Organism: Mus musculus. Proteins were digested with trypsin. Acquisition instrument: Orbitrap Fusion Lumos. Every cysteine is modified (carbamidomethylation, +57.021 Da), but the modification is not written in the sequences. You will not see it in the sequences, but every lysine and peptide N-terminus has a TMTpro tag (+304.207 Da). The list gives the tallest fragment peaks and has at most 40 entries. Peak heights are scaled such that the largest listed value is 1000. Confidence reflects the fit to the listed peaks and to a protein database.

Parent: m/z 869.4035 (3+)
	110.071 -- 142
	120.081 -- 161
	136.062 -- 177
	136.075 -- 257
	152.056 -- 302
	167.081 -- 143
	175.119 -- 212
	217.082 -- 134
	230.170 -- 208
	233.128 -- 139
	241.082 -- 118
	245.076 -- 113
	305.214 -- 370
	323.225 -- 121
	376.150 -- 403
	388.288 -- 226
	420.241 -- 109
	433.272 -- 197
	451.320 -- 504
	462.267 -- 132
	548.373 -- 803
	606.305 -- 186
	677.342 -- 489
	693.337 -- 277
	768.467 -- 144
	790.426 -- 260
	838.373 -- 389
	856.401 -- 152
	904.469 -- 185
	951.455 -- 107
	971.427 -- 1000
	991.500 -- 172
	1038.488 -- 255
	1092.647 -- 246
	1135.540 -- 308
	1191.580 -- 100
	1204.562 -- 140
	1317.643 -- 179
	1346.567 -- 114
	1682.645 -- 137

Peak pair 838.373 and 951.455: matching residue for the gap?
Taking the difference yields 113.082, in agreement with leucine or isoleucine (L/I), residue mass 113.084.

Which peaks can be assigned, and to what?
y1 +R (175.12), y4 +LSS (462.27), y7 +TCD (838.37), y8 +I (951.46), y9 +S (1038.49), y10 +P (1135.54), b1 +Q (433.27), b3 +ED (677.34), b4 +L (790.43), b5 +N (904.47), b6 +S (991.50), b8 +EA (1191.58), y11-H3PO4 (1204.56), y12-H3PO4 (1317.64), cleaved tag (305.21)

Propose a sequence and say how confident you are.
QEDLNSEALS(+79.97)PSITCDLSSR 99%

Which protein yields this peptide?
Activating transcription factor 7-interacting protein 1 (Atf7ip, Q7TT18), residues 103 to 122.

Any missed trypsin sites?
No.

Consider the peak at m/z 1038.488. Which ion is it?
m/z 1038.488: y9, the last 9 residues (SITCDLSSR), charge 1+.